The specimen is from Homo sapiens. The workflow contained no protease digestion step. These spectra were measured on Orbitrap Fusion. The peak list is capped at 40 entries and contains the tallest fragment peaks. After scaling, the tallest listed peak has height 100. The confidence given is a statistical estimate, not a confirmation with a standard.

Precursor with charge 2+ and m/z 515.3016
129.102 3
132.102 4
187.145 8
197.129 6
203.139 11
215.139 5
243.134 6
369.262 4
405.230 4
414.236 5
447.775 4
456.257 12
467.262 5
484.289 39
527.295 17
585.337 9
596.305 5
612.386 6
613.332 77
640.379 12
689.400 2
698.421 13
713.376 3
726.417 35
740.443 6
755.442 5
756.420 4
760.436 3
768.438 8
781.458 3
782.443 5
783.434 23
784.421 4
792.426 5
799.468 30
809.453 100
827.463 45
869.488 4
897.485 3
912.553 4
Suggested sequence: RVLDELTLA
Confidence in the match: 99%
Alternatives: none
PTMs: none
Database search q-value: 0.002
Order not shown by the fragments: R1-L3, L8-A9
What each peak is:
  187.15 int. LT-CO
  197.13 int. LT-H2O
  203.14 y2
  215.14 int. LT
  243.13 int. EL
  369.26 b3
  405.23 b7-H2O 2+
  414.24 b7 2+
  467.26 b4-NH3
  484.29 b4
  585.34 a5
  596.31 b5-NH3
  613.33 b5
  698.42 a6
  726.42 b6
  756.42 y7-H2O
  799.47 a7
  809.45 b7-H2O
  827.46 b7